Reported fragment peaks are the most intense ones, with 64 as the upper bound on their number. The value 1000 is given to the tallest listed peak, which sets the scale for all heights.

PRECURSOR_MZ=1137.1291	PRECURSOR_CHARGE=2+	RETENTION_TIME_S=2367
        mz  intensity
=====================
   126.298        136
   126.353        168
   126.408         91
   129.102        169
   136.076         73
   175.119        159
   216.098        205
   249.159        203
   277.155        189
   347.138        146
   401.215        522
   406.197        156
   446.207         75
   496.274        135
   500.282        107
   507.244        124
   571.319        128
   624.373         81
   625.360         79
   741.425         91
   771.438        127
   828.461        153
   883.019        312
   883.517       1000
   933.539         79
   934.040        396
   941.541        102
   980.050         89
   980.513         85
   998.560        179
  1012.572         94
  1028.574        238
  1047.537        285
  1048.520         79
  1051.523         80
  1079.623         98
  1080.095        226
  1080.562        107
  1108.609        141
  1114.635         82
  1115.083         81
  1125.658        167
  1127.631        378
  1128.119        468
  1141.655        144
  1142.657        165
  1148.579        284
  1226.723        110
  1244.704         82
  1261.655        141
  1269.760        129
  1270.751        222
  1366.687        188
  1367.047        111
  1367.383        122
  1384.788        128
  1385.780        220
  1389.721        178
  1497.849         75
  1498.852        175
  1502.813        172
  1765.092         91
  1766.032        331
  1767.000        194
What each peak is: 175.119 [y1]; 771.438 [b7]; 980.050 [y17²⁺]; 1012.572 [b9]; 1047.537 [y9]; 1079.623 [y19²⁺]; 1125.658 [b10]; 1128.119 [precursor-H2O²⁺]; 1148.579 [y10]; 1226.723 [b11]; 1261.655 [y11]; 1389.721 [y12]; 1502.813 [y13]
Suggested sequence: DKAKTQVLQITPIGLMEMTR
Match confidence: 0.90
Alternatives: none
Mods: none; Formula: C98H173N27O30S2; Theoretical neutral mass: 2272.2283 Da; Matched intensity: 21%; Protein match: Ribonuclease G (Amuc_0541, B2UP09); Neutral mass: 2272.244 Da
Another precursor seems to contribute: IYETPGLLDKLSLSGIAVPER [z=2] - 277.155 [b2]; 401.215 [y3]; 406.197 [b3]; 500.282 [y4]; 507.244 [b4]; 571.319 [y5]; 741.425 [y7]; 828.461 [y8]; 941.541 [y9]; 1028.574 [y10]; 1141.655 [y11]; 1269.760 [y12]; 1384.788 [y13]

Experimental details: Species sampled: Akkermansia muciniphila ATCC BAA-835. The sample: strain: MucT (ATCC BAA-835); material: cells; medium: basal medium; treatment: vehicle control; time: 21 h. The peptides come from proteins digested with trypsin. Mass spectrometer Orbitrap Exploris 480, fragmentation HCD.